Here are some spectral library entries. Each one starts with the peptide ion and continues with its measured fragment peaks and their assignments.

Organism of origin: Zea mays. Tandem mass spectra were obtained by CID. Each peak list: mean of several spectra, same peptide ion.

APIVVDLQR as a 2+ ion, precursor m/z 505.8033
> 211.140:3 (internal-PI)
> 282.176:7 (b3)
> 303.171:2 (y2)
> 310.207:4 (internal-PIV)
> 353.248:3 (a4)
> 367.165:3
> 381.242:6 (b4)
> 399.227:2 (y3-NH3)
> 409.274:2 (internal-PIVV)
> 416.254:14 (y3)
> 450.222:3
> 466.232:3
> 470.277:16 (y8 2+)
> 514.253:2 (y4-NH3)
> 531.279:24 (y4)
> 545.331:3
> 597.290:10
> 613.322:2 (y5-NH3)
> 630.347:65 (y5)
> 660.355:3
> 661.362:6
> 662.361:8
> 710.373:4
> 712.389:3 (y6-NH3)
> 729.414:100 (y6)
> 774.444:5
> 782.336:4
> 799.361:25
> 801.367:3
> 811.419:13
> 842.496:54 (y7)
> 845.483:3
> 898.430:6
> 939.550:8 (y8)
Assignment confidence: confident, 99%

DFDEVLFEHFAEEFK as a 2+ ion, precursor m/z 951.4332
> 229.114:14 (internal-EV)
> 235.102:17 (a2)
> 262.096:10
> 283.137:10
> 294.172:39 (y2)
> 347.124:8
> 378.119:24
> 378.139:17 (b3)
> 423.222:27 (y3)
> 424.216:8
> 439.212:13
> 507.167:100 (b4)
> 508.179:21 (b4 M+1)
> 520.200:9
> 555.255:8
> 578.242:22 (a5)
> 588.224:12 (b5-H2O)
> 597.255:13
> 606.229:74 (b5)
> 607.240:38 (b5 M+1)
> 620.250:12
> 623.307:31 (y5)
> 624.297:13
> 625.306:30
> 632.288:20
> 648.800:11 (y10 2+)
> 649.318:9
> 698.346:19 (y11 2+)
> 698.838:22 (y11 2+ M+1)
> 708.276:8
> 753.317:9 (y6-NH3)
> 755.347:17
> 762.865:10 (y12 2+)
> 770.369:17 (y6)
> 771.353:11
> 782.375:10
> 804.836:11 (b13 2+)
> 820.872:8
> 821.373:13
> 869.410:8
> 872.383:11
> 875.407:8
> 887.769:10
> 893.906:14 (y14 2+)
> 894.922:18
> 907.417:21 (y7)
> 942.413:8 (prec-H2O 2+)
> 943.414:19
> 954.555:9
> 1036.457:34 (y8)
> 1071.794:15
> 1122.570:16
> 1183.536:28 (y9)
> 1184.533:32 (y9 M+1)
> 1220.604:9
> 1249.562:8
> 1289.559:12
> 1296.604:24
> 1296.629:19 (y10)
> 1297.610:29
> 1298.528:8
> 1325.335:8
> 1524.727:14 (y12)
> 1609.690:8
Assignment confidence: confident, 99%

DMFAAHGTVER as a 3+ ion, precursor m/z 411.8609
> 219.077:4 (a2)
> 244.132:3
> 276.132:3
> 280.131:5
> 283.097:3
> 330.139:4
> 340.671:7 (y6-H2O 2+)
> 346.196:3
> 349.674:17 (y6 2+)
> 350.684:4
> 369.174:4
> 378.183:3
> 385.196:14 (y7 2+)
> 385.690:10
> 387.173:3
> 396.193:3
> 399.202:4
> 403.224:7 (y3)
> 404.203:3
> 420.714:10 (y8 2+)
> 421.701:4
> 445.246:3
> 460.238:3
> 462.240:3
> 470.200:5
> 474.154:3
> 481.257:3
> 485.166:3
> 485.732:4 (y9-NH3 2+)
> 494.250:10 (y9 2+)
> 504.208:3
> 504.271:12 (y4)
> 506.212:3
> 509.226:3
> 509.276:3
> 510.261:10
> 511.266:11
> 520.269:5
> 525.272:3
> 531.244:4
> 544.272:7 (y5-NH3)
> 544.285:7
> 544.304:7
> 545.308:12
> 549.311:3
> 552.258:3
> 561.289:100 (y5)
> 571.268:3
> 580.263:3
> 600.293:3
> 657.319:4
> 658.334:6
> 658.403:3
> 659.407:3
> 661.402:3
> 665.331:3
> 681.319:3 (y6-NH3)
> 698.350:44 (y6)
> 769.382:44 (y7)
> 802.380:4
> 840.416:12 (y8)
> 841.435:9
> 844.439:3
> 850.391:5
Assignment confidence: confident, 99%